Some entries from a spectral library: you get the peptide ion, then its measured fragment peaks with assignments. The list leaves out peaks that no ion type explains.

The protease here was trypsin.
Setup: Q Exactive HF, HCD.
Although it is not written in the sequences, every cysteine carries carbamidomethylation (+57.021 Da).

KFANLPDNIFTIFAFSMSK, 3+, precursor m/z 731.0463
<pre>
120.081 (1.000) (F immonium)
129.102 (0.344) (y1-H2O)
130.086 (0.096) (y1-NH3)
147.113 (0.196) (y1)
165.102 (0.047) (b3-H2O^2)
216.136 (0.038) (y2-H2O)
234.146 (0.086) (y2)
327.130 (0.081) (int. PDN)
365.184 (0.047) (y3)
452.217 (0.079) (y4)
557.313 (0.052) (b5-NH3)
574.339 (0.097) (b5)
599.282 (0.095) (y5)
670.317 (0.130) (y6)
786.421 (0.052) (b7)
817.391 (0.195) (y7)
900.459 (0.166) (b8)
930.477 (0.067) (y8)
1013.545 (0.086) (b9)
1031.531 (0.096) (y9)
1160.581 (0.058) (y10-H2O)
1178.597 (0.068) (y10)
</pre>
Estimated probability: 0.99

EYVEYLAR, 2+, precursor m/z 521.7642
<pre>
136.076 (1.000) (Y immonium)
158.092 (0.082) (y1-NH3)
175.119 (0.440) (y1)
246.156 (0.199) (y2)
265.118 (0.746) (a2)
275.103 (0.107) (b2-H2O)
293.113 (0.233) (b2)
342.215 (0.058) (y3-NH3)
374.171 (0.074) (b3-H2O)
388.186 (0.017) (int. EYL-H2O)
392.181 (0.058) (b3)
406.200 (0.020) (int. EYL)
505.281 (0.036) (y4-NH3)
633.337 (0.131) (y5-H2O)
651.345 (0.669) (y5)
750.414 (0.450) (y6)
913.483 (0.027) (y7)
</pre>
Estimated probability: 0.99

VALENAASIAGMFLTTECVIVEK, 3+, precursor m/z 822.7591
<pre>
120.081 (1.000) (F immonium)
129.102 (0.079) (y1-H2O)
130.086 (0.068) (y1-NH3)
133.043 (0.029) (C(cam) immonium)
143.118 (0.075) (a2)
147.113 (0.160) (y1)
171.113 (0.139) (b2)
173.128 (0.022) (int. SI-CO)
185.091 (0.036) (int. TT-H2O)
187.146 (0.032) (int. LT-CO)
201.124 (0.031) (int. SI)
203.104 (0.023) (int. TT)
215.140 (0.054) (int. LT)
233.167 (0.058) (int. FL-CO)
243.136 (0.033) (int. LE)
257.124 (0.024) (int. NAA)
258.146 (0.059) (y2-H2O)
260.106 (0.045) (int. CV)
261.159 (0.030) (int. FL)
276.156 (0.147) (y2)
284.198 (0.037) (b3)
375.226 (0.153) (y3)
428.217 (0.023) (int. ALEN)
488.309 (0.070) (y4)
490.196 (0.034) (int. TECV)
581.291 (0.024) (b6-NH3)
587.374 (0.043) (y5)
738.383 (0.030) (b8-H2O)
747.401 (0.062) (y6)
756.384 (0.023) (b8)
869.472 (0.025) (b9)
876.449 (0.082) (y7)
977.497 (0.102) (y8)
979.512 (0.036) (b11-H2O)
997.530 (0.070) (b11)
1078.543 (0.145) (y9)
1191.630 (0.065) (y10)
1275.621 (0.030) (b13)
1338.685 (0.029) (y11)
1339.679 (0.032) (y11 M+1)
</pre>
Estimated probability: 0.99

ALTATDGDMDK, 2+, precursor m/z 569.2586
<pre>
129.102 (0.160) (y1-H2O)
130.086 (0.073) (y1-NH3)
145.097 (0.224) (int. TA-CO)
147.113 (0.162) (y1)
155.081 (0.023) (int. TA-H2O)
157.133 (1.000) (a2)
173.092 (0.135) (int. TA)
185.128 (0.366) (b2)
187.144 (0.027) (int. LT-CO)
189.088 (0.013) (int. TD-CO)
197.128 (0.021) (int. LT-H2O)
215.139 (0.033) (int. LT)
217.082 (0.020) (int. TD)
244.130 (0.016) (y2-H2O)
247.075 (0.011) (int. DM)
256.130 (0.013) (int. TAT-H2O)
262.140 (0.096) (y2)
268.166 (0.096) (b3-H2O)
274.104 (0.090) (int. TDG)
274.140 (0.014) (int. TAT)
286.176 (0.079) (b3)
288.083 (0.024) (int. DGD)
339.203 (0.041) (b4-H2O)
375.167 (0.011) (y3-H2O)
393.181 (0.116) (y3)
419.124 (0.016) (int. DGDM)
490.193 (0.019) (y4-H2O)
508.209 (0.025) (y4)
565.229 (0.152) (y5)
680.254 (0.099) (y6)
763.295 (0.019) (y7-H2O)
781.303 (0.220) (y7)
834.328 (0.017) (y8-H2O)
852.340 (0.131) (y8)
935.380 (0.029) (y9-H2O)
953.387 (0.224) (y9)
</pre>
Estimated probability: 0.99

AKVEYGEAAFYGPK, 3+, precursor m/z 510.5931
<pre>
120.081 (0.740) (F immonium)
129.102 (0.737) (y1-H2O)
130.086 (0.227) (y1-NH3)
136.076 (1.000) (Y immonium)
147.113 (0.352) (y1)
182.129 (0.129) (b2-H2O)
183.113 (0.136) (b2-NH3)
200.139 (0.232) (b2)
226.156 (0.048) (y2-H2O)
240.098 (0.071) (int. GEA-H2O)
244.166 (0.215) (y2)
258.109 (0.045) (int. GEA)
301.188 (0.269) (y3)
464.251 (0.202) (y4)
611.322 (0.266) (y5)
648.335 (0.050) (b6)
682.356 (0.206) (y6)
753.393 (0.151) (y7)
777.381 (0.082) (b7)
</pre>
Estimated probability: 0.99